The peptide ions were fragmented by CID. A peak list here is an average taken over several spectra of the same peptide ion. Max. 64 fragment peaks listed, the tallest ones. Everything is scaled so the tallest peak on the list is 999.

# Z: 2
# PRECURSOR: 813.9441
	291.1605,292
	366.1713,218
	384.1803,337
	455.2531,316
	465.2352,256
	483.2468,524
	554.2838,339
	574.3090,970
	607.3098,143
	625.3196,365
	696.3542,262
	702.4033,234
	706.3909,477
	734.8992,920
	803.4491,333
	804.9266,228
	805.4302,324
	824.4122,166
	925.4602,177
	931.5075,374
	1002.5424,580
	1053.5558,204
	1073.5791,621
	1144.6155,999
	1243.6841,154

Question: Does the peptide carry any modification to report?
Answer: No, none to report.

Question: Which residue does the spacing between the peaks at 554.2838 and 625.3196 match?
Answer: Spacing 71.0358 -> alanine (A), residue mass 71.0371.

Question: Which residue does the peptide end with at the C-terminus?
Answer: It is lysine (K).

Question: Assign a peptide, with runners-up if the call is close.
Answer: SAGPAVAAAQTKPSVSGK, 99%

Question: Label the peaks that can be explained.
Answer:
- y3+, 291.1605
- b5-H2O+, 366.1713
- b5+, 384.1803
- a6+, 455.2531
- b6-H2O+, 465.2352
- b6+, 483.2468
- b7+, 554.2838
- y6+, 574.3090
- b8-H2O+, 607.3098
- b8+, 625.3196
- b9+, 696.3542
- y7+, 702.4033
- y15++, 706.3909
- y16++, 734.8992
- y8+, 803.4491
- precursor-H2O++, 804.9266
- precursor-H2O++ M+1, 805.4302
- b10+, 824.4122
- b11+, 925.4602
- y9+, 931.5075
- y10+, 1002.5424
- b12+, 1053.5558
- y11+, 1073.5791
- y12+, 1144.6155
- y13+, 1243.6841

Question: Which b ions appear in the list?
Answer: b5, b6, b7, b8, b9, b10, b11 and b12.

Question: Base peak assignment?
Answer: The ion at m/z 1144.6155 is y12+, corresponding to the last 12 residues (AAAQTKPSVSGK), charge 1+.

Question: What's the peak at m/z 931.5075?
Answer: m/z 931.5075 is y9+: the last 9 residues (QTKPSVSGK), charge 1+.